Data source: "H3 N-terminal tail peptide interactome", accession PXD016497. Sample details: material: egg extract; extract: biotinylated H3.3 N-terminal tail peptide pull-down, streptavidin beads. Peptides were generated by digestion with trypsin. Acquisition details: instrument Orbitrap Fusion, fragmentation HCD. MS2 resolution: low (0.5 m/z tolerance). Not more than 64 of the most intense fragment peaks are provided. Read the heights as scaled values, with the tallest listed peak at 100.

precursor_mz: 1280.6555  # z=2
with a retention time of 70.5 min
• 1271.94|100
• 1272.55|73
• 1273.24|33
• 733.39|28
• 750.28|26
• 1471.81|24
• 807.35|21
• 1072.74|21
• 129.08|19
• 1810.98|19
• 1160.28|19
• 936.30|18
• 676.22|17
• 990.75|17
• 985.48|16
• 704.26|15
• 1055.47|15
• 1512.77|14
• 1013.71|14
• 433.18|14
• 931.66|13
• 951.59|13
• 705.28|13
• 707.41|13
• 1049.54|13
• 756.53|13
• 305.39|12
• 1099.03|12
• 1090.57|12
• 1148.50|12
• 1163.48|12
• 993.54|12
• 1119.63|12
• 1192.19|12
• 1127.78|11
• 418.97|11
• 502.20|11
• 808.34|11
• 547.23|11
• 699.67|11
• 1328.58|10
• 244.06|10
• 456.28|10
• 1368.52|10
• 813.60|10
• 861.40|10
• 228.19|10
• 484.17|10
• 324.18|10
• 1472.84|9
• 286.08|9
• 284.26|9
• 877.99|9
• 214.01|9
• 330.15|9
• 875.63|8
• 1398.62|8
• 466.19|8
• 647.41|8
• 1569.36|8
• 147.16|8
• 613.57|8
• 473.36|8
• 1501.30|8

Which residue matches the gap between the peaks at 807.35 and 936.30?
That is a gap of 128.95, so it matches glutamate (E) (residue mass 129.04).

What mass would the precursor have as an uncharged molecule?
That works out to 2559.296 Da: (m/z − 1.00728) × 2.

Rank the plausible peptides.
1) QLIEEHPNQPLLVLEMENGASAK - 99%

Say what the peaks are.
y1 +K: 147.16
y3 +SA: 305.39
y5 +GA: 433.18
y6 +N: 547.23
y7 +E: 676.22
y8 +M: 807.35
y9 +E: 936.30
y10 +L: 1049.54
y11 +V: 1148.50
y14 +PLL: 1471.81
y17 +PNQ: 1810.98
y21++: 1160.28
b4: 484.17
b5 +E: 613.57
b6 +H: 750.28
b13++: 756.53
y1-H2O: 129.08
b4-H2O: 466.19
b6-NH3: 733.39
a2: 214.01
a4: 456.28
p-H2O++: 1271.94
p-NH3++: 1272.55
y8 M+1: 808.34
y14 M+1: 1472.84